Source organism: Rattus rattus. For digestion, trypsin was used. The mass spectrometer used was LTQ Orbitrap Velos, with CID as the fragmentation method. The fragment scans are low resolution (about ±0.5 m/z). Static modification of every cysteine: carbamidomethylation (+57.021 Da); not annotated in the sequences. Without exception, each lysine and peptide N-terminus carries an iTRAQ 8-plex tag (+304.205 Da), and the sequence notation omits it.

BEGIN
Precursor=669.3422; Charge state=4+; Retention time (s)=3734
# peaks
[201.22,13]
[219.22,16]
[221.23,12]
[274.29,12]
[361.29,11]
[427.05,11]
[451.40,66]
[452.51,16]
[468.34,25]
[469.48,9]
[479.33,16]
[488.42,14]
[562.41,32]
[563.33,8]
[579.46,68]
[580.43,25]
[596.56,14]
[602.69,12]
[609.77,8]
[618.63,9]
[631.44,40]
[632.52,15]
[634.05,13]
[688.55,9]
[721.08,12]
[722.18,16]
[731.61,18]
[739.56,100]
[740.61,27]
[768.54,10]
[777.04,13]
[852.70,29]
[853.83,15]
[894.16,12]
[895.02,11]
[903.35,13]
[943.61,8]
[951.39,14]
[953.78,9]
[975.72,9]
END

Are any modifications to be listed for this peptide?
No.

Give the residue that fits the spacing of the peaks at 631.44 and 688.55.
Delta = 57.11; match: glycine (G) (residue mass 57.02).

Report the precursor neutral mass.
2673.340 Da, calculated as (m/z − 1.00728) × 4.

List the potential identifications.
YYGGTEFIDELETLCQK, confident

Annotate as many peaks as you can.
451.40 (y1 +K), 579.46 (y2 +Q), 739.56 (y3 +C), 427.05 (y4++ +L), 777.04 (y10++), 468.34 (b1 +Y), 631.44 (b2 +Y), 688.55 (b3 +G), 618.63 (b8++), 731.61 (b10-H2O++), 852.70 (y4 or b12-H2O++), 452.51 (y1 isotope), 469.48 (b1 isotope), 580.43 (y2 isotope), 632.52 (b2 isotope)

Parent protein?
Serine hydroxymethyltransferase (Shmt1, Q6TXG7, Rattus norvegicus), residues 279 to 295.